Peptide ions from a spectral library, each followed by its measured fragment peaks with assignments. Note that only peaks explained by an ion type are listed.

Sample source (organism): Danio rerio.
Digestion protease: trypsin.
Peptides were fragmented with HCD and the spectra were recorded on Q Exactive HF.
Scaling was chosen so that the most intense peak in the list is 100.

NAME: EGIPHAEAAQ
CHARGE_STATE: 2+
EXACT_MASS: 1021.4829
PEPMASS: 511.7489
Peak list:
876.42,25 (b9)
858.41,26 (b9-H2O)
805.39,14 (b8)
787.38,50 (b8-H2O)
734.35,11 (b7)
723.34,23 (y7)
716.34,28 (b7-H2O)
587.30,11 (b6-H2O)
577.27,24 (PHAEAA internal)
506.23,19 (PHAEA internal)
435.20,11 (PHAE internal)
305.13,14 (y6-NH3++)
218.12,16 (y2)
201.09,17 (y2-NH3)
187.07,16 (b2)
147.08,100 (y1)
130.05,75 (y1-NH3)
129.07,10 (y1-H2O)
110.07,16 (Imm-H)
Confidence in the match: almost certain, 99%

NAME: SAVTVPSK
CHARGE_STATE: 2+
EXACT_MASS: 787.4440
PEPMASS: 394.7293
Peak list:
630.39,30 (y6)
531.32,31 (y5)
430.27,11 (y4)
371.23,11 (AVTV internal)
331.20,100 (y3)
159.08,52 (b2)
147.11,84 (y1)
131.08,49 (a2)
130.09,48 (y1-NH3)
129.10,89 (y1-H2O)
Confidence in the match: almost certain, 98%

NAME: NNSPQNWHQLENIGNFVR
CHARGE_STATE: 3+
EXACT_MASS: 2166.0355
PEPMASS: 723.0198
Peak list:
1326.69,21 (y11)
1189.64,31 (y10)
1061.58,32 (y9)
969.99,36 (y16++)
961.47,15 (y16-NH3++)
948.49,33 (y8)
926.47,100 (y15++)
917.95,17 (y15-NH3++)
869.43,15 (y14-NH3++)
819.45,34 (y7)
813.91,16 (y13++)
663.85,15 (y11++)
592.32,60 (y5)
316.12,21 (b3)
299.10,17 (b3-NH3)
229.09,78 (b2)
212.07,42 (b2-NH3)
175.12,27 (y1)
120.08,39 (Imm-F)
Confidence in the match: almost certain, 99%

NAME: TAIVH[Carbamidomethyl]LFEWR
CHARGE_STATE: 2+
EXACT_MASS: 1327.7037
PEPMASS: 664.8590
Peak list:
1043.54,31 (y7)
968.52,8 (b8)
944.47,59 (y6)
750.40,50 (y5)
637.31,26 (y4)
579.32,22 (b5)
578.82,13 (y8++)
522.28,17 (y7++)
472.74,45 (y6++)
361.20,39 (y2)
286.18,31 (b3)
213.16,12 (IV internal)
185.17,47 (IV-CO internal)
175.12,32 (y1)
173.09,31 (b2)
159.09,19 (Imm-W)
145.10,14 (a2)
120.08,100 (Imm-F)
110.07,50 (Imm-H)
Confidence in the match: highly likely, 90%

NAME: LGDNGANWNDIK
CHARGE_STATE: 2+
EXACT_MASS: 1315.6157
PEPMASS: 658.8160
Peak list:
917.45,27 (y8)
789.40,30 (y6)
675.34,18 (y5)
489.27,21 (y4)
286.14,51 (b3)
260.20,19 (y2)
171.11,16 (b2)
159.09,14 (Imm-W)
147.11,59 (y1)
143.12,16 (a2)
130.09,30 (y1-NH3)
129.10,100 (y1-H2O)
Confidence in the match: almost certain, 99%